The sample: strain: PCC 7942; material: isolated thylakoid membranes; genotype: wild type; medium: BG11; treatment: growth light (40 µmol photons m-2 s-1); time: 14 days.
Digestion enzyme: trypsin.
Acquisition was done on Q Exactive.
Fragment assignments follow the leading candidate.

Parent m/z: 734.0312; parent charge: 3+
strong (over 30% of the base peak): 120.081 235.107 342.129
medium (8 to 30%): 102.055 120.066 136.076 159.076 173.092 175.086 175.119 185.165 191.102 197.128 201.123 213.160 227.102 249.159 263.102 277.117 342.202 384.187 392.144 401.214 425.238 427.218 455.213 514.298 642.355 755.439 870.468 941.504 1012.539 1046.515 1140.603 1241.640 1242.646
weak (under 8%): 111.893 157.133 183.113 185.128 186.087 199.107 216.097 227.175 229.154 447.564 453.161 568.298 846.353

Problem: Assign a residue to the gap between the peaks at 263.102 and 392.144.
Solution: The peaks are 129.042 apart, matching glutamate (E) with residue mass 129.043.

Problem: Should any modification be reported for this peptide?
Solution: No, there is none to report.

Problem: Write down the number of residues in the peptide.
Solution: It has 20 residues.

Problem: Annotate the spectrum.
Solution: y1 +R (175.119), y3 +PE (401.214), y4 +L (514.298), y5 +Q (642.355), y6 +L (755.439), y7 +D (870.468), y8 +A (941.504), y9 +A (1012.539), y11 +GA (1140.603), y12 +T (1241.640), b2 +DF (263.102), b3 +E (392.144), b7 (846.353), y3-17 (384.187), a2 (235.107), int(TG) (159.076), int(EP-28) (199.107), int(EP) (227.102), int(LI) (227.175), int(FE) (277.117), int(PED) (342.129), int(DLI) (342.202), int(PEDL) (455.213), int(PEDLI) (568.298), immonium E (102.055), immonium F (120.081)

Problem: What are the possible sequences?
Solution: DFEPEDLITGAAADLQLPER
Confidence: very strong, 99%

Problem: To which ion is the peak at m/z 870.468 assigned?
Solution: m/z 870.468 is identified as y7, representing the last 7 residues (DLQLPER), charge 1+.

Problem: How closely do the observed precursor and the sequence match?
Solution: That is an error of +1.0 ppm, since the calculated m/z is 734.0305.